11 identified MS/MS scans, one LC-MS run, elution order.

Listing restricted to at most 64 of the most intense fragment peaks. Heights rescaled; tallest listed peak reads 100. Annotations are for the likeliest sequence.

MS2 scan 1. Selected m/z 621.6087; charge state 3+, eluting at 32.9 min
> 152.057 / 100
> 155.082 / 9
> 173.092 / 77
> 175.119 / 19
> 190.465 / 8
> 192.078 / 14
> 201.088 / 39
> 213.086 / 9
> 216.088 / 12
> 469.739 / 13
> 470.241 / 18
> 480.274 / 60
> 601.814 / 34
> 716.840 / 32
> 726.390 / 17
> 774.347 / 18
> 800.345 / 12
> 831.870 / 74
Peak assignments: 173.092: a2, 175.119: y1, 201.088: b2, 480.274: y8²⁺, 601.814: y10²⁺, 716.840: y12²⁺, 774.347: y13²⁺, 831.870: y14²⁺
Top hit: AEDDDDQDSGNELRKR (90%)

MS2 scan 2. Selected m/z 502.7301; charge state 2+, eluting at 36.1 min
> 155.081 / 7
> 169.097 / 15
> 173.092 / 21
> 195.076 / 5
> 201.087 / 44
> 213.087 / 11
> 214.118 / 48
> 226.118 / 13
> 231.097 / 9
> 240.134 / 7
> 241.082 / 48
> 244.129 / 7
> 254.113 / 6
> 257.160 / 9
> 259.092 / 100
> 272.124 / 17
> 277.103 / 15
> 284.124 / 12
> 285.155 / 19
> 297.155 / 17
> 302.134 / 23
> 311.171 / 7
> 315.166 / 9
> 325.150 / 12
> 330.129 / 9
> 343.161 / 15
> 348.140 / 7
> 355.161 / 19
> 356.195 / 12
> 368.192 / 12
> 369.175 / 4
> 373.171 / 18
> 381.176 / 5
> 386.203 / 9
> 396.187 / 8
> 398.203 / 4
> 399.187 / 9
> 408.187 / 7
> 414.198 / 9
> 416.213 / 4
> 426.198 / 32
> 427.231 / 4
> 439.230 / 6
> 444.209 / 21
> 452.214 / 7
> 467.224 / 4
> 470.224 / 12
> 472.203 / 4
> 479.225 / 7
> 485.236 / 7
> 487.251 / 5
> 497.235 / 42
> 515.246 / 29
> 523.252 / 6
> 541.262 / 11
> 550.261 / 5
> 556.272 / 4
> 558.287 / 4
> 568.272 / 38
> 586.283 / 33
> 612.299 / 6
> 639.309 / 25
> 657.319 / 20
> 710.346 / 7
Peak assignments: 155.081: internal-AT-H2O, 173.092: internal-AT, 201.087: internal-EA, 213.087: internal-TE-H2O, 214.118: b3, 226.118: internal-AAT-H2O, 231.097: internal-TE, 244.129: internal-AAT, 254.113: internal-EAA-H2O, 257.160: a4, 259.092: y2-H2O, 272.124: internal-EAA, 277.103: y2, 284.124: internal-ATE-H2O, 285.155: b4, 302.134: internal-ATE, 315.166: internal-AAAT, 330.129: y3-H2O, 343.161: internal-EAAA, 348.140: y3, 368.192: b5-H2O, 373.171: internal-AATE, 386.203: b5, 472.203: y5-H2O, 487.251: a6, 497.235: b6-H2O, 515.246: b6, 558.287: a7, 568.272: b7-H2O, 586.283: b7, 639.309: b8-H2O, 657.319: b8, 710.346: b9-H2O
Top hit: AAAATEAAAEE (99%)

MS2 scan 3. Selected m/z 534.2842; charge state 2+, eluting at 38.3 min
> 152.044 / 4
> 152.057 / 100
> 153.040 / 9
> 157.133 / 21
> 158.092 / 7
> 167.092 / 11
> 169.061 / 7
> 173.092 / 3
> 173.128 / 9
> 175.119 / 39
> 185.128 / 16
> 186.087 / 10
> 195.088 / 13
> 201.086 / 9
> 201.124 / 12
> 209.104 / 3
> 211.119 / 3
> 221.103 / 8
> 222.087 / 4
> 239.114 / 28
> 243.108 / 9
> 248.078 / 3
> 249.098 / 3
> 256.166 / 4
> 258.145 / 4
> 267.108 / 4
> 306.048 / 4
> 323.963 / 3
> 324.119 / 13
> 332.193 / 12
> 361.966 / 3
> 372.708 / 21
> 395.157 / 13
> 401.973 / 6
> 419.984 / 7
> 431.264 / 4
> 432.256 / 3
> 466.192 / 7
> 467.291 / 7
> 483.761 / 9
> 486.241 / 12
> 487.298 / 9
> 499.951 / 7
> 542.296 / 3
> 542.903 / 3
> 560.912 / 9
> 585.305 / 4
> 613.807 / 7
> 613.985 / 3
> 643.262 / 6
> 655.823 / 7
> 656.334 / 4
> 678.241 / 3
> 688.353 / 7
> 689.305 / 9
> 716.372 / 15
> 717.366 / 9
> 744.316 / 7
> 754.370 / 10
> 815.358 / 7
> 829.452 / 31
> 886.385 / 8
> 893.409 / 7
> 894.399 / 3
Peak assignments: 158.092: y1-NH3, 175.119: y1, 211.119: a2, 221.103: b2-H2O, 239.114: b2, 483.761: y8²⁺, 487.298: y4, 716.372: y6, 829.452: y7
Top hit: THLNDQLAR (99%)

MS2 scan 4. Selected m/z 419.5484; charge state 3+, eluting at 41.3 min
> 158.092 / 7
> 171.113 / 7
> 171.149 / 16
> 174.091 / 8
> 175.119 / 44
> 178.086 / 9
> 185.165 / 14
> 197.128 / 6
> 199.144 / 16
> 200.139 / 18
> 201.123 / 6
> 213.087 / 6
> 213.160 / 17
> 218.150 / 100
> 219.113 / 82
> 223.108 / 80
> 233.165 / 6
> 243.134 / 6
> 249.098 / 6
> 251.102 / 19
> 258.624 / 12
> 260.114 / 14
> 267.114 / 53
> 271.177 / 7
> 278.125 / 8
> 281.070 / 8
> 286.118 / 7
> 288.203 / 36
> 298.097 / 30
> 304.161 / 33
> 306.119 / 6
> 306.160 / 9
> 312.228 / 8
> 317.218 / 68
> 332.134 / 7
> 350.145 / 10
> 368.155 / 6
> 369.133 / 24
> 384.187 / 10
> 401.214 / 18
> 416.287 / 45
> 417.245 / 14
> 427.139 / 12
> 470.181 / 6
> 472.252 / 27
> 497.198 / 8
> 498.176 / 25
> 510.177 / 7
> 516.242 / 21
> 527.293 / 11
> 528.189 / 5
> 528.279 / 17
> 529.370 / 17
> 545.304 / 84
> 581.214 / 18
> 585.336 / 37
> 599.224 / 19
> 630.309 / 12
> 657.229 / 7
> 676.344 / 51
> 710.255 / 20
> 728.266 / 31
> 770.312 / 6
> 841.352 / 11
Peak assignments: 200.139: y2-H2O, 201.123: y2-NH3, 218.150: y2, 312.228: internal-LVV, 317.218: y3, 350.145: internal-HET-H2O, 368.155: internal-HET, 369.133: b3, 416.287: y4, 427.139: internal-C[+57.0215]HE, 470.181: a4, 497.198: internal-HETE, 498.176: b4, 528.189: internal-C[+57.0215]HET, 529.370: y5, 581.214: b5-H2O, 599.224: b5, 710.255: b6-H2O, 728.266: b6, 841.352: b7
Top hit: AC[+57.0215]HETELVVAK (99%)

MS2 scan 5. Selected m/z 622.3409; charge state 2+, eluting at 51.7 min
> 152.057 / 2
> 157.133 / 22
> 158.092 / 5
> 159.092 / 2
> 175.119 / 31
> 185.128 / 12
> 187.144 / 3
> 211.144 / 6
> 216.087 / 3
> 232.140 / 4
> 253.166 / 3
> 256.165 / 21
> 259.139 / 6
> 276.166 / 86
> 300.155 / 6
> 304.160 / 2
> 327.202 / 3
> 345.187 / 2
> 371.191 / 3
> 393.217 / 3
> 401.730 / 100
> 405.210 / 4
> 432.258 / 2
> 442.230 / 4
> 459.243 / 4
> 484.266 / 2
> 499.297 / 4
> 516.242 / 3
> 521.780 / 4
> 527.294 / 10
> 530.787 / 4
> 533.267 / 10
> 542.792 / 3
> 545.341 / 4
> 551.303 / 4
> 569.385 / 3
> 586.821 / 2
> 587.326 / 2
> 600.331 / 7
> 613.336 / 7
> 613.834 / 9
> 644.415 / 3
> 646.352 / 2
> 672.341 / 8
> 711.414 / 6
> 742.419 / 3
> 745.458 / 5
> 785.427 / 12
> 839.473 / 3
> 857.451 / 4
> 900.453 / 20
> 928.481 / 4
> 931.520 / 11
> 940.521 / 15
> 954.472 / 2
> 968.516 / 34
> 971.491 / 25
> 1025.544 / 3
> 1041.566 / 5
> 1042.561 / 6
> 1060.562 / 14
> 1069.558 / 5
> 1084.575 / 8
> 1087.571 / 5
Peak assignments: 157.133: internal-AL-CO, 158.092: y1-NH3, 175.119: y1, 185.128: internal-AL, 256.165: b3, 259.139: y2-NH3, 276.166: y2, 300.155: internal-LAD, 327.202: b4, 345.187: y5²⁺, 371.191: internal-ALAD, 393.217: y6-NH3²⁺, 401.730: y6²⁺, 405.210: y3, 442.230: b5, 459.243: y7²⁺, 516.242: y4-NH3, 527.294: internal-LRQE, 533.267: y4, 542.792: y9-NH3²⁺, 551.303: y9²⁺, 586.821: y10²⁺, 587.326: y10²⁺ M+1, 613.336: prec-H2O²⁺, 613.834: prec-H2O²⁺ M+1, 672.341: y5-NH3, 711.414: b7, 785.427: y6-NH3, 839.473: b8, 900.453: y7-NH3, 940.521: a9, 968.516: b9, 971.491: y8-NH3, 1041.566: a10, 1042.561: a10 M+1, 1069.558: b10, 1084.575: y9-NH3
Top hit: AALADLRQETR (99%)

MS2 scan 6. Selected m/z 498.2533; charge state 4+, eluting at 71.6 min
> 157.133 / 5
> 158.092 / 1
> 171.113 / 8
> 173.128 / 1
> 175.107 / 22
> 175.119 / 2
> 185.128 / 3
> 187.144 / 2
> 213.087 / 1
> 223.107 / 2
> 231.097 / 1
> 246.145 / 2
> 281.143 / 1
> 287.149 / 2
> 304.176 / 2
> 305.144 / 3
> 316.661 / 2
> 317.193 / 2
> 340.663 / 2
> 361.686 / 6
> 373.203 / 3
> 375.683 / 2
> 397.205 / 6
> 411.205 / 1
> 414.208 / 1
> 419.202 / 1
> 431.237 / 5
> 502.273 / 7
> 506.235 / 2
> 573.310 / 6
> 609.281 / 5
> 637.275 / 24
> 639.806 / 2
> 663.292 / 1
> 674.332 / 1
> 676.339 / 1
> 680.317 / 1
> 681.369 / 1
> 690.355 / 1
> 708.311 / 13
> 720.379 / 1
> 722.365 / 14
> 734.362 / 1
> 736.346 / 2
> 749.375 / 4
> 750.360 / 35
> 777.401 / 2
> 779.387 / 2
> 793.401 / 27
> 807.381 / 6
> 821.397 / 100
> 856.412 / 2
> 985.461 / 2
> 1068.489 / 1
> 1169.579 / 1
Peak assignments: 157.133: a2, 158.092: y1-NH3, 175.119: y1, 185.128: b2, 317.193: y3, 397.205: b4-H2O, 414.208: y4-NH3, 431.237: y4, 502.273: y5, 573.310: y6, 720.379: y7, 779.387: y15-H2O²⁺, 1169.579: b11
Top hit: ALTETRPEAAETFAANAAR (90%)
Looks chimeric with: FRDSMIAVG, 2+, precursor 498.25. Ions: 175.107: y2, 246.145: y3, 304.176: b2, 419.202: b3, 506.235: b4, 637.275: b5, 750.360: b6, 821.397: b7

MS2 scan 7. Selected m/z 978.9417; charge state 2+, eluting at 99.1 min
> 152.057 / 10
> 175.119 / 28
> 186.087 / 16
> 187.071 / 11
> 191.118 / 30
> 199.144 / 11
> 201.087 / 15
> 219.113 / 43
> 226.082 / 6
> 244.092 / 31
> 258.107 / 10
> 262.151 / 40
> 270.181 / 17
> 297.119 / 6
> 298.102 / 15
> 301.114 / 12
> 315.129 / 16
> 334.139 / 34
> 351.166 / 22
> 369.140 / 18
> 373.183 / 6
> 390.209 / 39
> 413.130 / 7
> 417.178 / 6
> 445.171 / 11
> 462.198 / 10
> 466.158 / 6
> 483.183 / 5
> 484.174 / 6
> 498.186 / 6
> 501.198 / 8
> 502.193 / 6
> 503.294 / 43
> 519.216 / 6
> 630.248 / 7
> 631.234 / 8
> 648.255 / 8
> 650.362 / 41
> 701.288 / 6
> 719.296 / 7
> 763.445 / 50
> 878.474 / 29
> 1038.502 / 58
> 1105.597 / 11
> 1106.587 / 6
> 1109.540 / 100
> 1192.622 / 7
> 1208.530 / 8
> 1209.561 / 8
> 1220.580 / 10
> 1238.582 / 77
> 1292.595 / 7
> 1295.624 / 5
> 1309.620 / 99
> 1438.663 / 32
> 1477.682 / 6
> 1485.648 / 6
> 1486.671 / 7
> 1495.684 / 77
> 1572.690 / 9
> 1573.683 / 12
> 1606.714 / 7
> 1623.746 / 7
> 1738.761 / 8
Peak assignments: 175.119: y1, 186.087: internal-QG, 187.071: internal-AD, 191.118: a2, 201.087: internal-EA, 219.113: b2, 244.092: internal-DQ, 258.107: internal-GEA, 262.151: y2, 301.114: internal-DQG, 315.129: internal-ADQ, 334.139: b3, 373.183: y3-NH3, 390.209: y3, 445.171: b4-NH3, 462.198: b4, 502.193: b5-NH3, 503.294: y4, 519.216: b5, 630.248: b6-H2O, 631.234: b6-NH3, 648.255: b6, 650.362: y5, 701.288: b7-H2O, 719.296: b7, 763.445: y6, 878.474: y7, 1038.502: y8, 1109.540: y9, 1220.580: y10-H2O, 1238.582: y10, 1292.595: y11-NH3, 1309.620: y11, 1438.663: y12, 1477.682: y13-H2O, 1495.684: y13, 1606.714: y14-NH3, 1623.746: y14, 1738.761: y15
Top hit: FADQGEAEAC[+57.0215]DLFLQSR (99%)

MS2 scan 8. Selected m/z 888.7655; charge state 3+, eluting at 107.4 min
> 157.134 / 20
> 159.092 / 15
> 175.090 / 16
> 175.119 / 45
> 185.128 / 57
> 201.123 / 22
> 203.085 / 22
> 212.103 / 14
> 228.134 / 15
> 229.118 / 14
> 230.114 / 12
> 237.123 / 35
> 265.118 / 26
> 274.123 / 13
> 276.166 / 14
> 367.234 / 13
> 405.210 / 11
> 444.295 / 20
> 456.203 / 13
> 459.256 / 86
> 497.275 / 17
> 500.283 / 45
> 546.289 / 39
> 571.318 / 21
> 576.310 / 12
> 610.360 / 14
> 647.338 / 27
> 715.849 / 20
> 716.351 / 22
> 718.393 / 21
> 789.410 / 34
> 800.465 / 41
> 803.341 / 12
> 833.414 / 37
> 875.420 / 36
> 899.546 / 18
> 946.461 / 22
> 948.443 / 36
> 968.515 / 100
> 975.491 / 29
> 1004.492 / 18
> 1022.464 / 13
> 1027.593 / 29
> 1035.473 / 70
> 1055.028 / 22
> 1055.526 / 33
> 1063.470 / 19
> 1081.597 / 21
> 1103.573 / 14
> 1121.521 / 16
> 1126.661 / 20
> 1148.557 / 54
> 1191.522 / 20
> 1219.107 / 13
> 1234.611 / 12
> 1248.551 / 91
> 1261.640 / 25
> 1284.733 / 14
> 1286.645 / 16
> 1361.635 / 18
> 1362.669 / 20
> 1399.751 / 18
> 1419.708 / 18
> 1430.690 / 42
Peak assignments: 159.092: imm W, 175.119: y1, 276.166: y2, 405.210: y3, 715.849: y12²⁺, 716.351: y12²⁺ M+1, 789.410: y7, 975.491: y8, 1022.464: b10, 1103.573: y9, 1121.521: b11, 1234.611: b12, 1430.690: y12
Top hit: AGISFGKDDMVIPDDKWGIVDETR (90%)
Looks chimeric with: IAVSLAEGTQM[+15.9949]NAIGGADDWTSPGGTK, 3+, precursor 888.43. Ions: 185.128: b2, 459.256: y5, 546.289: y6, 647.338: y7, 833.414: y8, 948.443: y9, 1063.470: y10, 1191.522: y12, 1248.551: y13, 1361.635: y14

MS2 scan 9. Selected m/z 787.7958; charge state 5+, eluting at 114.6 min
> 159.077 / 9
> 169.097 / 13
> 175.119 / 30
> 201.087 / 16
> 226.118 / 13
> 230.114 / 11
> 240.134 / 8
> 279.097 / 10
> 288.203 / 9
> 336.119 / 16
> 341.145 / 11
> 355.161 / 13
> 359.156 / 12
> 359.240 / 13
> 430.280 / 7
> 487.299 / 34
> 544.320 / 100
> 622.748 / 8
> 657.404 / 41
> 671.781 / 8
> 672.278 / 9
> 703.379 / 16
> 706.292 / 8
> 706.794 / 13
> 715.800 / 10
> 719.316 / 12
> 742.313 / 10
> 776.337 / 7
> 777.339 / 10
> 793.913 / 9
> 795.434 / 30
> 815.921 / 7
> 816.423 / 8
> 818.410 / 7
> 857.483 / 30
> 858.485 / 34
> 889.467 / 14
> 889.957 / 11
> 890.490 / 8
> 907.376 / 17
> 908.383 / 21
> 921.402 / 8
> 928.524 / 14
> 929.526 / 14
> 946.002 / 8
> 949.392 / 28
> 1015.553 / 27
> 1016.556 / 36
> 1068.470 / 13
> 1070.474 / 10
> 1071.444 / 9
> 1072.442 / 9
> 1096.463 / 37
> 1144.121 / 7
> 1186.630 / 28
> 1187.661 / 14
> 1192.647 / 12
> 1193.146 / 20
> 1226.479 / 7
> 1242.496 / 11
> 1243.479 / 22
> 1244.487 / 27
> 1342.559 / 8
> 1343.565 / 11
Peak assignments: 175.119: y1, 240.134: internal-PAA, 355.161: internal-PAAD, 359.156: internal-AADT, 703.379: y6, 776.337: b15²⁺, 795.434: y22³⁺, 815.921: y15²⁺, 816.423: y15²⁺ M+1, 818.410: y7, 889.467: y16²⁺, 908.383: b18-NH3²⁺, 921.402: a9, 946.002: y17²⁺, 949.392: b9, 1068.470: a10, 1096.463: b10, 1144.121: y21²⁺, 1192.647: y22²⁺, 1193.146: y22²⁺ M+1
Top hit: GSDGDRDFVFPAADTPPSLVLFTQSKPSLADSPESKR (90%)

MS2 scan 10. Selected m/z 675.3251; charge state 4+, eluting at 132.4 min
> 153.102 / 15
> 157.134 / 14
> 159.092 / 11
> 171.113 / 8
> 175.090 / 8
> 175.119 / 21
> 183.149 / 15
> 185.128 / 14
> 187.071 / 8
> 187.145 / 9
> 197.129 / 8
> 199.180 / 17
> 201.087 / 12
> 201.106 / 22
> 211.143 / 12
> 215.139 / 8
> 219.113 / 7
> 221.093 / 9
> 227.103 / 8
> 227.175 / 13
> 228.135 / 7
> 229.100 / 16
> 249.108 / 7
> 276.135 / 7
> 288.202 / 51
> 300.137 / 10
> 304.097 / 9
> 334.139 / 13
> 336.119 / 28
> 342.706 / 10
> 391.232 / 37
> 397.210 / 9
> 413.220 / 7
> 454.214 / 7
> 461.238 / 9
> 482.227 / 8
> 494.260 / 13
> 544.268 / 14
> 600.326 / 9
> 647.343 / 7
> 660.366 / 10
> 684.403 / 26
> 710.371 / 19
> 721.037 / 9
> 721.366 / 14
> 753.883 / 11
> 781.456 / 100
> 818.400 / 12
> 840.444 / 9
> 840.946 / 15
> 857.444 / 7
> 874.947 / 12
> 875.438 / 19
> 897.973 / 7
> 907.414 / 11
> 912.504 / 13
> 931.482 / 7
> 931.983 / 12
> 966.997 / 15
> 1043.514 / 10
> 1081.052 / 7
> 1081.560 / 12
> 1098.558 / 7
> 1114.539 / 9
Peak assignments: 221.093: b2, 336.119: b3, 461.238: y5, 660.366: y7, 721.037: y20³⁺, 721.366: y20³⁺ M+1, 753.883: y14²⁺, 818.400: y15²⁺, 857.444: y9-NH3, 874.947: y16²⁺, 931.482: y17²⁺, 931.983: y17²⁺ M+1, 966.997: y18²⁺, 1081.052: y20²⁺, 1081.560: y20²⁺ M+1
Top hit: YGDMAPMAIIEFVDRDVDAKGAADK (90%)

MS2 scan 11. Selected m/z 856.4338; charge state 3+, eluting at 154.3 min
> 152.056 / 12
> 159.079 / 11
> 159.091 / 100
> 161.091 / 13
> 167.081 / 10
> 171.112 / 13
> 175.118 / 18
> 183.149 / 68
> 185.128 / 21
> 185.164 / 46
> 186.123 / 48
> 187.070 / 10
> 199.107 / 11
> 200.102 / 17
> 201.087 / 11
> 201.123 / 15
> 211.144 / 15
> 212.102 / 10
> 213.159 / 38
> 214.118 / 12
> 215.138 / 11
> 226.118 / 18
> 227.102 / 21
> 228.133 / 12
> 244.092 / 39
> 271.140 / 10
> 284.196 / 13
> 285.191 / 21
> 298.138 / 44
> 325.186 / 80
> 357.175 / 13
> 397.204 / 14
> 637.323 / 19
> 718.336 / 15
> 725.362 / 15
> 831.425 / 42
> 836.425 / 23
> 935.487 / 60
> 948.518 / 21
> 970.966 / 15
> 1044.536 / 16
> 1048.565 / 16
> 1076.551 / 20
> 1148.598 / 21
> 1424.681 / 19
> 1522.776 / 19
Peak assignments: 171.112: b2, 175.118: y1, 228.133: b3, 718.336: y6, 831.425: y7, 1044.536: y9, 1424.681: b14
Top hit: VAGVLNYMGVAYADVNVLADDEIR (90%)

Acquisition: Species in the dataset: Alteromonas macleodii and Ruegeria pomeroyi DSS-3. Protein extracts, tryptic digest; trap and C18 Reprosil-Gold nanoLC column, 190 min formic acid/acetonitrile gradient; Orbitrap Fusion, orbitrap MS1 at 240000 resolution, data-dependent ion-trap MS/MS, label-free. The protease used was trypsin. Mass spectrometer used: Orbitrap Fusion.